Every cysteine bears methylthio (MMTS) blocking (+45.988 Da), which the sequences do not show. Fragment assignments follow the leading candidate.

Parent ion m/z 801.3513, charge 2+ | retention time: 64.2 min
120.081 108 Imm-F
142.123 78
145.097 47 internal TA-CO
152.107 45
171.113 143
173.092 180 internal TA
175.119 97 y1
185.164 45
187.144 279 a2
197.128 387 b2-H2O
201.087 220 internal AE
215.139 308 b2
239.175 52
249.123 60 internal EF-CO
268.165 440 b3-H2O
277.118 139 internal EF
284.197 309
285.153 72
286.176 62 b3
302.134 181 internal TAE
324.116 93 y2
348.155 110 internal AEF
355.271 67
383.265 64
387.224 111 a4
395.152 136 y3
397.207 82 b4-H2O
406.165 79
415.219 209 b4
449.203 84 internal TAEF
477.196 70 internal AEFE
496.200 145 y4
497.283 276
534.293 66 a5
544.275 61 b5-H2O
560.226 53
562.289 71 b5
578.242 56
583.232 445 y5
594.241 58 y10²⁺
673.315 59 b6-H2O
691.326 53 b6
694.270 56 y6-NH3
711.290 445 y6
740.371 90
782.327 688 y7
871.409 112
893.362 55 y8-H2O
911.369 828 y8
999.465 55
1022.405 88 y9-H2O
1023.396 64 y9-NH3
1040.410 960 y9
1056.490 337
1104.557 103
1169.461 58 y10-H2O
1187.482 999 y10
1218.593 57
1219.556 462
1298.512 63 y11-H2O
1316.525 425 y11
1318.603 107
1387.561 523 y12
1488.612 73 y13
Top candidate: LTAEFEEAQSTACR [almost certain]
Modified residues: only the fixed ones
Chemical formula: C65H104N18O25S2
Theoretical neutral mass: 1600.6861 Da
Explained intensity: 78%

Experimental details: The sample under study is from Rattus norvegicus. Sample conditions: strain: BXH6 recombinant inbred; material: liver; genotype: wild type. Protease: trypsin. The fragmentation method was HCD, and the measurements were made on Orbitrap Exploris 480.